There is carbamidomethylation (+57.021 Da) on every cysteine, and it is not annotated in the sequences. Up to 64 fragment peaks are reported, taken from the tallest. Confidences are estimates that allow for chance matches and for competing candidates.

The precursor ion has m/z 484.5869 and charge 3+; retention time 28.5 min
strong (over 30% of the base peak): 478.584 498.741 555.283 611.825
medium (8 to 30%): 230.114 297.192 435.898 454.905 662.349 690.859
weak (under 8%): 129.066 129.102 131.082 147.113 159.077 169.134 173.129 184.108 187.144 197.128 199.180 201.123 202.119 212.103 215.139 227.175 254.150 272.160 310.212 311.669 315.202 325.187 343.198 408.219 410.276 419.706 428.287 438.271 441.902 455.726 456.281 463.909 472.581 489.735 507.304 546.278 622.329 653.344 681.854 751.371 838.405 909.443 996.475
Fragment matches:
129.066	b(2)
129.102	y(1)-H2O
131.082	int(GT-CO)
147.113	y(1)
159.077	int(GT)
173.129	int(IS-CO)
187.144	int(TL-CO)
197.128	int(TL-H2O)
199.180	int(LI-CO)
201.123	int(IS)
202.119	a(3)
212.103	b(3)-H2O
215.139	int(TL)
227.175	int(LI)
230.114	b(3)
254.150	int(GTL-H2O)
272.160	int(GTL)
311.669	y(5) 2+
315.202	a(4)
325.187	b(4)-H2O
343.198	b(4)
408.219	y(11) 3+
419.706	y(7) 2+
428.287	a(5)
438.271	b(5)-H2O
441.902	y(12) 3+
456.281	b(5)
478.584	prec-H2O 3+
489.735	y(9)-H2O 2+
498.741	y(9) 2+
507.304	y(4)
546.278	y(10)-H2O 2+
555.283	y(10) 2+
611.825	y(11) 2+
622.329	y(5)
653.344	y(12)-H2O 2+
662.349	y(12) 2+
681.854	y(13)-H2O 2+
690.859	y(13) 2+
751.371	y(6)
838.405	y(7)
909.443	y(8)
996.475	y(9)
Call: AGTLISASEDRGFK
How sure: 99%
Close rivals: nothing close
Explained intensity: 86%; Cleavages seen: 11 of 13; Measured neutral mass: 1450.739 Da

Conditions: Sample conditions: run type: standard. The technique used to fragment the peptides was HCD. The peptides are synthetic standards.